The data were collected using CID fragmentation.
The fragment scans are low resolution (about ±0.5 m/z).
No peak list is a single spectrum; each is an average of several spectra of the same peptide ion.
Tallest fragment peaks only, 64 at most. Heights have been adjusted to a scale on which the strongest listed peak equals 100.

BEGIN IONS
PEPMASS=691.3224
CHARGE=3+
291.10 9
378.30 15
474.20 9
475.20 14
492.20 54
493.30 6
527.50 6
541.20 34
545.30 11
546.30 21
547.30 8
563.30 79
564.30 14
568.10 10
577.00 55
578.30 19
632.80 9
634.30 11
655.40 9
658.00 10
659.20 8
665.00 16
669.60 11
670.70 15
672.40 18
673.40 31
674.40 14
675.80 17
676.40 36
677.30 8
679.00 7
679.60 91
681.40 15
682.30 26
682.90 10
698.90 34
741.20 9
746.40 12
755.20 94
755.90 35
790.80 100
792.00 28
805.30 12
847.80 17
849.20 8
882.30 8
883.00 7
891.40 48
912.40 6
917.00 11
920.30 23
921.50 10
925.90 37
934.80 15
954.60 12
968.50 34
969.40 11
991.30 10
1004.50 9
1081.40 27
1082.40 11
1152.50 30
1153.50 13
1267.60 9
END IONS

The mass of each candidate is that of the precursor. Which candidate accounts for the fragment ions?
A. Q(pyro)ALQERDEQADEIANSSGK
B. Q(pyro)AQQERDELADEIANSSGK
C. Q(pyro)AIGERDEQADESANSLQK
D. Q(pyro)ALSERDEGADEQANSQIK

B = Q(pyro)AQQERDELADEIANSSGK. b and y ions matched to peaks: 21 for A, 23 for B, 5 for C and 5 for D.

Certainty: 99%
Annotation: 790.80 b14++, 755.20 b13++, 563.30 y6, 577.00 b10++, 492.20 y5, 891.40 b16++, 925.90 b17-H2O++, 676.40 y7, 541.20 b9++, 968.50 b8, 698.90 b12++, 1152.50 b10, 1081.40 b9, 920.30 y9, 546.30 y6-NH3, 847.80 b15++, 378.30 y4, 934.80 b17++, 564.30 y6 13C, 475.20 y5-NH3, 1153.50 b10 13C, 805.30 y8, 954.60 b18-H2O++, 746.40 b13-H2O++, 1082.40 b9 13C, 545.30 y6-H2O or y15+++, 634.30 b11++, 969.40 b8 13C, 991.30 y10, 1267.60 b11, 474.20 y5-H2O, 291.10 y3, 547.30 y6-NH3 13C, 677.30 y7 13C, 882.30 b16-H2O++, 493.30 y5 13C